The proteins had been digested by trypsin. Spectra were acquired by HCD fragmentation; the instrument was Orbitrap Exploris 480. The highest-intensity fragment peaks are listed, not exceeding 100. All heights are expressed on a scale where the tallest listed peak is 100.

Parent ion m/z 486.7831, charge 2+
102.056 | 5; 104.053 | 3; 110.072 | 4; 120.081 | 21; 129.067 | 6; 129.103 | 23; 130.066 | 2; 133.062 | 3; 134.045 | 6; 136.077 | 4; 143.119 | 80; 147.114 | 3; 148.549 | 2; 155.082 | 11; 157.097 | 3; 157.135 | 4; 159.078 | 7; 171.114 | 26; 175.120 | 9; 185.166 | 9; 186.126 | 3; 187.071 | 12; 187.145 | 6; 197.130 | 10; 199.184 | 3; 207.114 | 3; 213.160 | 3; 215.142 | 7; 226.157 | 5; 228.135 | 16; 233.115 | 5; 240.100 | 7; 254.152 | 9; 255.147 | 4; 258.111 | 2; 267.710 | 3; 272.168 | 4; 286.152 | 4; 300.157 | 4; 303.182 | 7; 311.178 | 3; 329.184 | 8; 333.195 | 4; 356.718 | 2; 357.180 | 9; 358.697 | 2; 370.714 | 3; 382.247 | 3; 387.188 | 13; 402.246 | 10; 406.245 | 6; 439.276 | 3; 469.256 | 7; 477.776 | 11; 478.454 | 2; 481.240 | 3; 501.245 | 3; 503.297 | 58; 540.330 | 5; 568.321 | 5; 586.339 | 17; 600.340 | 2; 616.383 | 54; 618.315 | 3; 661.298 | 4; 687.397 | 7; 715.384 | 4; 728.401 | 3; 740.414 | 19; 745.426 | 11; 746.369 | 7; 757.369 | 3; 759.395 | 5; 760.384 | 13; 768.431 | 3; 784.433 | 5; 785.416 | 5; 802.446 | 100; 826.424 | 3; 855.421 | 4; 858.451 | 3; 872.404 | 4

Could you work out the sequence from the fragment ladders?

From precursor m/z 486.7831 and charge 2+, the neutral mass comes to 971.552 Da.

y series, reading in from the C-terminus, initial value water plus a proton (19.018):
y1 175.120: +156.102 = R
y2 303.182: +128.062 = Q
y3 402.246: +99.064 = V
y4 503.297: +101.051 = T
y5 616.383: +113.086 = L/I
y6 745.426: +129.043 = E
y7 802.446: +57.020 = G
End of the y ladder to MH+: 170.11 = a gap (could be A + V, or G + L/I, in either order)

b ions read from the N-terminal end; the starting point is a proton (1.007):
b2 171.114: +170.107 = a gap (could be A + V, or G + L/I, in either order)
b3 228.135: +57.021 = G
b4 357.180: +129.045 = E

That gives [170.107 Da]GELTVQR; these steps do not settle the rest. L is written for L/I.

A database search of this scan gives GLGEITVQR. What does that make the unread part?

170.107: GL, 170.106 by calculation
Total: 971.540 Da calculated, 971.552 Da from the precursor.

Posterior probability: 0.90
Labelled peaks: imm. E = 102.056 | a2 = 143.119 | internal GE-CO = 159.078 | b2 = 171.114 | y1 = 175.120 | internal GE = 187.071 | internal IT-CO = 187.145 | internal IT-H2O = 197.130 | internal IT = 215.142 | b3 = 228.135 | y2-NH3 = 286.152 | internal LGE = 300.157 | y2 = 303.182 | a4 = 329.184 | b4 = 357.180 | y3 = 402.246 | precursor-H2O^2 = 477.776 | y4 = 503.297 | y5 = 616.383 | y6-NH3 = 728.401 | y6 = 745.426 | y7-H2O = 784.433 | y7-NH3 = 785.416 | y7 = 802.446